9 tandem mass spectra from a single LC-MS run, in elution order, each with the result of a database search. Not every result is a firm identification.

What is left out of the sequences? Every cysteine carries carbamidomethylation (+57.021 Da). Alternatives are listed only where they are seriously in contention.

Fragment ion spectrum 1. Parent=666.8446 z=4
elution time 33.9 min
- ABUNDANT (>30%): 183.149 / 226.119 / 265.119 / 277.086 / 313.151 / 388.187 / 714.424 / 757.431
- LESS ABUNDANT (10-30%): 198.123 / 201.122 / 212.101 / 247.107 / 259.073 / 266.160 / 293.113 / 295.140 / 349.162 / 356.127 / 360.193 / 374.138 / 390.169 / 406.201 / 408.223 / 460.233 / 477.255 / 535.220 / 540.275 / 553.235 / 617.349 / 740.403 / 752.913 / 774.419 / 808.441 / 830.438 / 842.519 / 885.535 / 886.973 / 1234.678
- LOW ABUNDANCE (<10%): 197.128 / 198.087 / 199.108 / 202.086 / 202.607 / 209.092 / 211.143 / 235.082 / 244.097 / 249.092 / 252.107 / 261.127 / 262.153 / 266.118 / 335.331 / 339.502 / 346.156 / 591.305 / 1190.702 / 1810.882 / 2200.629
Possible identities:
1) EYLM(+15.99)EPLPQSINPNHKPSNK(+43.01)LR - very weak, 30%
2) EYLM(+15.99)EPLPQSINPNHK(+43.01)PSNKLR - very weak, 5%
3) anything else - moderate, 65%
Localization is not certain.
Precursor neutral mass: 2663.349 Da
What each peak is (top candidate):
- 265.12: a2
- 293.11: b2
- 295.14: internal PQS-H2O
- 313.15: internal PQS
- 349.16: internal PNH
- 356.13: internal M(+15.99)EP-H2O
- 374.14: internal M(+15.99)EP
- 388.19: b3-H2O
- 390.17: internal LM(+15.99)E
- 406.20: b3
- 477.26: internal PNHK
- 535.22: b4-H2O
- 540.28: internal PQSIN
- 553.24: b4
- 617.35: y10 2+
- 740.40: y6-NH3
- 757.43: y6
- 774.42: y13 2+
- 885.54: y7
- 886.97: y15 2+

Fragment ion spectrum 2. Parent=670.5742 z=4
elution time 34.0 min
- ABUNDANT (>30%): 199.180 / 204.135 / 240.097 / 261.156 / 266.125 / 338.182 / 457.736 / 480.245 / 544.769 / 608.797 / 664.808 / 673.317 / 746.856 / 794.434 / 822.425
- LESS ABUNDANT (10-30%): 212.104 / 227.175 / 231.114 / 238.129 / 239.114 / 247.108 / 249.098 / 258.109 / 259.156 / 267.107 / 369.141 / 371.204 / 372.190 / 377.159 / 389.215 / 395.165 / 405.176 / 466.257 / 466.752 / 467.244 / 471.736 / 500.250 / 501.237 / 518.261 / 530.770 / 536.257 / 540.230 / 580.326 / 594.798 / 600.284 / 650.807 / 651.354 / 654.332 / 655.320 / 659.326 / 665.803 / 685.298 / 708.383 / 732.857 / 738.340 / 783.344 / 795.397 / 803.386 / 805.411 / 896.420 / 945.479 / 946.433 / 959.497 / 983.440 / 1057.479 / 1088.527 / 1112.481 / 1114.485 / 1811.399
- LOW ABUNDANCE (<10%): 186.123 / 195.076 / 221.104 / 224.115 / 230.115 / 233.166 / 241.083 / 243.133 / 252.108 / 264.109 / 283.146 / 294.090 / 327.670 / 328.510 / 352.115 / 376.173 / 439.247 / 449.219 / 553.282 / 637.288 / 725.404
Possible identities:
1) RFYLAGNHEQEFLQYQ(+0.98)HQQGGK - weak, 55%
2) RFYLAGNHEQEFLQYQHQ(+0.98)QGGK - weak, 45%
Localization is not certain.
Precursor neutral mass: 2678.268 Da
What each peak is (top candidate):
- 186.12: y2-H2O
- 204.14: y2
- 224.12: internal NH-CO
- 230.12: internal EQ-CO
- 238.13: internal HQ-CO
- 239.11: internal HE-CO
- 240.10: internal EQ-H2O
- 249.10: internal HE-H2O
- 252.11: internal NH
- 258.11: internal EQ
- 261.16: y3
- 266.13: internal HQ
- 267.11: internal HE
- 327.67: y6 2+
- 371.20: y4-H2O
- 372.19: y4-NH3
- 377.16: internal HEQ-H2O
- 389.22: y4
- 395.17: internal HEQ
- 405.18: internal QEF
- 439.25: a3
- 449.22: b11 3+
- 467.24: b3
- 471.74: b8-NH3 2+
- 480.25: b8 2+
- 500.25: y5-NH3
- 518.26: internal QEFL
- 536.26: b9-NH3 2+
- 544.77: b9 2+
- 580.33: b4
- 600.28: b10-NH3 2+
- 608.80: b10 2+
- 651.35: b5
- 654.33: y6
- 664.81: b11-NH3 2+
- 673.32: b11 2+
- 708.38: b6
- 746.86: b12 2+
- 794.43: a7
- 803.39: b13 2+
- 805.41: b7-NH3
- 822.43: b7
- 946.43: y8
- 959.50: b8
- 1057.48: y9-NH3
- 1088.53: b9

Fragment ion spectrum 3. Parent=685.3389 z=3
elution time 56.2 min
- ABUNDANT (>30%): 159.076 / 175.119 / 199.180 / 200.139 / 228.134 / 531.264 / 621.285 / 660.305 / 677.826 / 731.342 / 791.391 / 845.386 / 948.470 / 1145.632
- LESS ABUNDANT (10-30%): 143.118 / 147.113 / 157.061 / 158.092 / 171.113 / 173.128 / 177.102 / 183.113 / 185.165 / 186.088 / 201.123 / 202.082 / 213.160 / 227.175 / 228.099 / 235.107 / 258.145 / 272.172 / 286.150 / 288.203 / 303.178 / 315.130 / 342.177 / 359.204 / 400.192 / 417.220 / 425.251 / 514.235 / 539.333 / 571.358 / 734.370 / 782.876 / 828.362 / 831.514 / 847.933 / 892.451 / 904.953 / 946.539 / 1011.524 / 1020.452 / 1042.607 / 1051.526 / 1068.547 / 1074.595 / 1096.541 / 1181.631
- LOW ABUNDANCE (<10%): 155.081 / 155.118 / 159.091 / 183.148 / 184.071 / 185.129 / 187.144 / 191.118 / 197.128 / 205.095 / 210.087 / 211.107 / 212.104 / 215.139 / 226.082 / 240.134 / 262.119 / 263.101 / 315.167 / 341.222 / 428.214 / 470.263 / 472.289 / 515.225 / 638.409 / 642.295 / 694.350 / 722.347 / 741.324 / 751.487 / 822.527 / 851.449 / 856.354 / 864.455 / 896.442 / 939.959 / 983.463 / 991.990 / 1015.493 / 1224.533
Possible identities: no reliable match
Precursor neutral mass: 2052.995 Da

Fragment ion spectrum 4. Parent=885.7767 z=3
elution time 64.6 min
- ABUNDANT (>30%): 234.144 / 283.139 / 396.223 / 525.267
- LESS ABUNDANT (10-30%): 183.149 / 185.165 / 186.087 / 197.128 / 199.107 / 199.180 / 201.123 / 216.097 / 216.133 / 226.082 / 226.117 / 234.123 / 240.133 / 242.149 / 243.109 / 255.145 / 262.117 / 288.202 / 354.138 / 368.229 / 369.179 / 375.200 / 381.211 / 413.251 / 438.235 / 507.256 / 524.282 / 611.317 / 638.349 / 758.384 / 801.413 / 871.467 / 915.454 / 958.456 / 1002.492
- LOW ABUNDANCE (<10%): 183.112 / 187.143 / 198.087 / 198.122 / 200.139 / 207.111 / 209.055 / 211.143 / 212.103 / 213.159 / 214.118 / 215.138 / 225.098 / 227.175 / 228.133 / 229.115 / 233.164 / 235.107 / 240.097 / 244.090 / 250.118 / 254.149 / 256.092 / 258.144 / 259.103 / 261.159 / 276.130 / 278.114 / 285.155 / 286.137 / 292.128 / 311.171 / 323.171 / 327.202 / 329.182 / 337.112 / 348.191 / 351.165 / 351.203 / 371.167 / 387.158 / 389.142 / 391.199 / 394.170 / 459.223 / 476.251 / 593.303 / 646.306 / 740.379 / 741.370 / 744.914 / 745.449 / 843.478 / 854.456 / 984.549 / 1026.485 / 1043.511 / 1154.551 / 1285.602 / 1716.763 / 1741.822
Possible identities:
1) PGQLQSFLLSGNQNQQNYLSGFSK - very strong, 99%
Theoretical neutral mass: 2654.3089 Da
Precursor error: -0.2 ppm
Matched intensity: 62%
Cleavages seen: 16 of 23
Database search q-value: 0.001
Precursor neutral mass: 2654.308 Da
Order not shown by the fragments: P1-Q3, S10-Q13, N14-Q15, S23-K24
What each peak is:
- 183.11: internal LS-H2O
- 186.09: internal GQ
- 198.09: internal QS-H2O
- 199.18: internal LL-CO
- 201.12: internal LS
- 207.11: internal SF-CO
- 216.10: internal QS
- 216.13: y2-H2O
- 227.18: internal LL
- 233.16: internal FL-CO
- 234.14: y2
- 235.11: internal SF
- 240.13: internal LSG-H2O
- 242.15: internal QL
- 243.11: internal NQ
- 250.12: internal NY-CO
- 255.15: a3
- 258.14: internal LSG
- 259.10: internal SGN
- 261.16: internal FL
- 278.11: internal NY
- 283.14: b3
- 292.13: internal SGF
- 311.17: internal LQS-H2O
- 329.18: internal LQS
- 348.19: internal SFL
- 368.23: a4
- 371.17: internal QNQ
- 381.21: y3
- 387.16: internal SGNQ
- 391.20: internal NYL
- 396.22: b4
- 438.24: y4
- 476.25: internal LQSF
- 507.26: b5-NH3
- 524.28: b5
- 525.27: y5
- 593.30: b6-H2O
- 611.32: b6
- 638.35: y6
- 740.38: b7-H2O
- 758.38: b7
- 801.41: y7
- 871.47: b8
- 915.45: y8
- 984.55: b9
- 1026.49: y9-NH3
- 1043.51: y9
- 1154.55: y10-NH3
- 1285.60: y11

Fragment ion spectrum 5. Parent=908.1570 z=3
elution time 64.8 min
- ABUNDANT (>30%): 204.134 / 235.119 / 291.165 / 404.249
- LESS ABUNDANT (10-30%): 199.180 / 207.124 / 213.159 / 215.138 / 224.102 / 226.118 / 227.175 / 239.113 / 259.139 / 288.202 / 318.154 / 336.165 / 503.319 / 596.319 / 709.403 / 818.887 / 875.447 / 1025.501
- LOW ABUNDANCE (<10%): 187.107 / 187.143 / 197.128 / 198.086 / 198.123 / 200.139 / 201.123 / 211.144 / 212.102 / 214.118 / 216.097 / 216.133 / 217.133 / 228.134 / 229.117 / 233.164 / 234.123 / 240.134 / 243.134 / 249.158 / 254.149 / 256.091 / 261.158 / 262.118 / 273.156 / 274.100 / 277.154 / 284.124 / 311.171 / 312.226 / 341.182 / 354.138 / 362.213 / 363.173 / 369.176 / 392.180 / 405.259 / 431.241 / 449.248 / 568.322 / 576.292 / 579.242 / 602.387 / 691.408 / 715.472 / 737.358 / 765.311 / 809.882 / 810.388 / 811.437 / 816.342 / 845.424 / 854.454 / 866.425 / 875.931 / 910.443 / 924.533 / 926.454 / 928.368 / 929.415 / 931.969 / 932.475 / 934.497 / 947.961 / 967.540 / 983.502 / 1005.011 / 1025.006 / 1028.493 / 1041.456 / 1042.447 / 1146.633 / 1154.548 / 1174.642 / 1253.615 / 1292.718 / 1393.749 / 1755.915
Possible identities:
1) SK(+43.01)PHTIFLPQHTDADYILVVLSGK - moderate, 75%
2) (+43.01)-SKPHTIFLPQHTDADYILVVLSGK - very weak, 10%
3) anything else - very weak, 15%
Localization is not certain.
Precursor neutral mass: 2721.449 Da
What each peak is (top candidate):
- 187.11: y2-NH3
- 204.13: y2
- 259.14: b2
- 273.16: y3-H2O
- 291.17: y3
- 312.23: internal LVV
- 318.15: internal PHT-H2O
- 336.17: internal PHT
- 354.14: internal HTD
- 392.18: internal DYI
- 404.25: y4
- 449.25: internal PHTI
- 503.32: y5
- 576.29: b5-H2O
- 596.32: internal PHTIF
- 602.39: y6
- 709.40: internal PHTIFL
- 715.47: y7
- 854.45: b7
- 866.43: b15 2+
- 947.96: b16 2+
- 967.54: b8
- 1174.64: b10-H2O
- 1292.72: y12
- 1393.75: y13
- 1755.92: y16

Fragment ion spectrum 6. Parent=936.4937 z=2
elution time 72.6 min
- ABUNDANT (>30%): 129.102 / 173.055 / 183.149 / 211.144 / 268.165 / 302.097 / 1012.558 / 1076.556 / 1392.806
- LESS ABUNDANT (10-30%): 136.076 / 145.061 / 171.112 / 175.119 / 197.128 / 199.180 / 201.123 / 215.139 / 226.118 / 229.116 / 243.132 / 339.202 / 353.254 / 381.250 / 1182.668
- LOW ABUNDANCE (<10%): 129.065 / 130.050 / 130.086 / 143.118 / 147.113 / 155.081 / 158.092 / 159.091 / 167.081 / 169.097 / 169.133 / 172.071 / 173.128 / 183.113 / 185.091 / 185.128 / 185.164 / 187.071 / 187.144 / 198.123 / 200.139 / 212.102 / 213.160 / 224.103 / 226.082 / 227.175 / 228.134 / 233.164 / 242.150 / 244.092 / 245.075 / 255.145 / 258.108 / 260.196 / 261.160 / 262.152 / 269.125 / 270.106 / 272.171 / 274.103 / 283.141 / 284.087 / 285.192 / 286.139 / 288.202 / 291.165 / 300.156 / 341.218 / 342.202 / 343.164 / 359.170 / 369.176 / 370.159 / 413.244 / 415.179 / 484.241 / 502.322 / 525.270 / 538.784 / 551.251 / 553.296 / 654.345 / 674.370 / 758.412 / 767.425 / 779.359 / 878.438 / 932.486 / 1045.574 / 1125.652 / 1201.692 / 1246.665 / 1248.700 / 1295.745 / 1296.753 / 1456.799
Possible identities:
1) GDELPLGIPQLM(+15.99)MALTR with an M+1 precursor - weak, 40%
2) GDELPLGIPQLMM(+15.99)ALTR with an M+1 precursor - very weak, 25%
3) anything else - very weak, 35%
Localization is not certain.
Precursor neutral mass: 1870.973 Da (M+1 peak)
What each peak is (top candidate):
- 145.06: a2
- 158.09: y1-NH3
- 173.06: b2
- 175.12: y1
- 274.10: a3
- 284.09: b3-H2O
- 302.10: b3
- 415.18: b4
- 538.78: y9 2+
- 1012.56: y9-CH4SO
- 1076.56: y9
- 1182.67: y11-CH4SO
- 1246.67: y11
- 1295.75: y12-CH4SO
- 1296.75: y12-CH4SO M+1
- 1392.81: y13-CH4SO
- 1456.80: y13

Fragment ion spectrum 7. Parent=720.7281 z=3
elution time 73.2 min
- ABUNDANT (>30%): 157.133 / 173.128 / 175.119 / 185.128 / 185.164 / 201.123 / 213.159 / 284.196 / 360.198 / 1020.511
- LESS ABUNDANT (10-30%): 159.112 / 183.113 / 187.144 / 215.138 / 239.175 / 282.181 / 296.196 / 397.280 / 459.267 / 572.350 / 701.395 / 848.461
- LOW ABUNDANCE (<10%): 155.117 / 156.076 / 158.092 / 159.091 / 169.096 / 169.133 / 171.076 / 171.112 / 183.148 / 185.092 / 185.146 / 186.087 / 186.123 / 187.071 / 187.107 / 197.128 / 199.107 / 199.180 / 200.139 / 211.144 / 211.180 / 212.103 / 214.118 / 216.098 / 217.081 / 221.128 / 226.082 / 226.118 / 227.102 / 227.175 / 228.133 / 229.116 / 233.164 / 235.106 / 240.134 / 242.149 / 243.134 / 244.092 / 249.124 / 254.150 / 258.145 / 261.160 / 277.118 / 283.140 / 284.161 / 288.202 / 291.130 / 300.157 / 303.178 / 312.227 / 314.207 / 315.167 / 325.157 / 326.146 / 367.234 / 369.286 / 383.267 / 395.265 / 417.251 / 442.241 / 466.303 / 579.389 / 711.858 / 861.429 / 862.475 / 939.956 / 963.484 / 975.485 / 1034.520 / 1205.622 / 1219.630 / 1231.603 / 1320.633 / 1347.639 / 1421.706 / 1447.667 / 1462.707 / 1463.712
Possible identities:
1) AIVIVTVN(+0.98)EGKGDFELLGQR with an M+1 precursor - strong, 90%
Theoretical neutral mass: 2158.1634 Da
Matched intensity: 38%
Cleavages seen: 10 of 19
Precursor neutral mass: 2159.162 Da (M+1 peak)
Order not shown by the fragments: A1-I2, V5-V7, N8-E9, G10-K11, G12-D13, F14-L17
What each peak is:
- 157.13: a2
- 158.09: y1-NH3
- 175.12: y1
- 185.13: b2
- 284.20: b3
- 296.20: internal IVT-H2O
- 303.18: y2
- 312.23: internal VIV
- 314.21: internal IVT
- 315.17: internal EGK
- 360.20: y3
- 369.29: a4
- 397.28: b4
- 579.39: b6-H2O
- 862.48: y7
- 1034.52: y9
- 1219.63: y11
- 1463.71: y13

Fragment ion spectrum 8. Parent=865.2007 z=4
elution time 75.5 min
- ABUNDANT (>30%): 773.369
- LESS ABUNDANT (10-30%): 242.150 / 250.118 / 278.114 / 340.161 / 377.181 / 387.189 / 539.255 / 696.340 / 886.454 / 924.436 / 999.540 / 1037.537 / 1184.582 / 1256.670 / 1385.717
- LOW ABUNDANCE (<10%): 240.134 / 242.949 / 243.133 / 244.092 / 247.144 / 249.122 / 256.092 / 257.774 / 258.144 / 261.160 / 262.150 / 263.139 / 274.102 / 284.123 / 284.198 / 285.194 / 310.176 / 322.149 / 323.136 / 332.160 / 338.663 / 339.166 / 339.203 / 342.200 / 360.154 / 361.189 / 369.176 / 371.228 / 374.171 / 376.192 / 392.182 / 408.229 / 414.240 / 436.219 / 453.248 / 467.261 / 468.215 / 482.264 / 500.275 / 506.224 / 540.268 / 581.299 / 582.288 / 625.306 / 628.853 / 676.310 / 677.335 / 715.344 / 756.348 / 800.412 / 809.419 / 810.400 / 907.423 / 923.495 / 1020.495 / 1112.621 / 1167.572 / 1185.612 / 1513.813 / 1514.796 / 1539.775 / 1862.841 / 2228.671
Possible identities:
1) ENSQLQDLDIFVNSVEIKEGSLLLPHYNSR - strong, 90%
Theoretical neutral mass: 3456.7525 Da
Precursor error: +6.1 ppm
Matched intensity: 44%
Cleavages seen: 12 of 29
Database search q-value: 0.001
Precursor neutral mass: 3456.774 Da
Order not shown by the fragments: E1-N2, S3-I17, G20-S21, S29-R30
What each peak is:
- 240.13: internal GSL-H2O
- 244.09: b2
- 256.09: internal EGS-H2O
- 258.14: internal GSL
- 262.15: y2
- 274.10: internal EGS
- 338.66: y5 2+
- 342.20: internal LDI
- 361.19: internal FVN
- 371.23: internal EIK
- 376.19: y3
- 387.19: y6 2+
- 500.28: y8 2+
- 539.26: y4
- 676.31: y5
- 756.35: y6-NH3
- 773.37: y6
- 886.45: y7
- 999.54: y8
- 1112.62: y9
- 1256.67: y11
- 1385.72: y12
- 1513.81: y13

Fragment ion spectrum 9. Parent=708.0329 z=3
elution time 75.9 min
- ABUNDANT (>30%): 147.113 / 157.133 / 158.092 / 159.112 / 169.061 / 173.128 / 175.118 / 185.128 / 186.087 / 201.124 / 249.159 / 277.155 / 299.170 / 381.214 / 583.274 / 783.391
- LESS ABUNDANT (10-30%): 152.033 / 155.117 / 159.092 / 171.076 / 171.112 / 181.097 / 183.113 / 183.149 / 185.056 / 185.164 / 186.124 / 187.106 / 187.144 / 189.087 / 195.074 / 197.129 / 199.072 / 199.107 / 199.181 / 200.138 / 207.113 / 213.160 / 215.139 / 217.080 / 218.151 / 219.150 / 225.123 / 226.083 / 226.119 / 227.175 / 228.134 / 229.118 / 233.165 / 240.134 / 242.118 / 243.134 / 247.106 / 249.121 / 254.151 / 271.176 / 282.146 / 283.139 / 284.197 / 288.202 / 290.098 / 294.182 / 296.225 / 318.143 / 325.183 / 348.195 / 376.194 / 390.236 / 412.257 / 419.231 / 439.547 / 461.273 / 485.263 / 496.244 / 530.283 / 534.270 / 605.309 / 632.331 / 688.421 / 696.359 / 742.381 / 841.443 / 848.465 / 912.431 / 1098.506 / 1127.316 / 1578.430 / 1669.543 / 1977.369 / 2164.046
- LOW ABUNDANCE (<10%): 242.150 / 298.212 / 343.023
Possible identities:
1) NALLYLAYTSVESLSDSFK with an M+1 precursor - very strong, 99%
Theoretical neutral mass: 2120.0678 Da
Matched intensity: 36%
Cleavages seen: 11 of 18
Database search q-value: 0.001
Precursor neutral mass: 2121.077 Da (M+1 peak)
Order not shown by the fragments: N1-A2, Y5-V11
What each peak is:
- 147.11: y1
- 158.09: a2
- 169.06: b2-NH3
- 186.09: b2
- 271.18: a3
- 277.16: y2-NH3
- 282.15: b3-NH3
- 283.14: y5-H2O 2+
- 290.10: internal SDS
- 294.18: y2
- 298.21: internal ALL
- 299.17: b3
- 348.20: internal YLA
- 381.21: y3
- 390.24: internal LLY
- 412.26: b4
- 461.27: internal ALLY
- 496.24: y4
- 583.27: y5
- 696.36: y6
- 783.39: y7
- 912.43: y8

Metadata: Protein digestion was performed with trypsin. Fragmentation | HCD.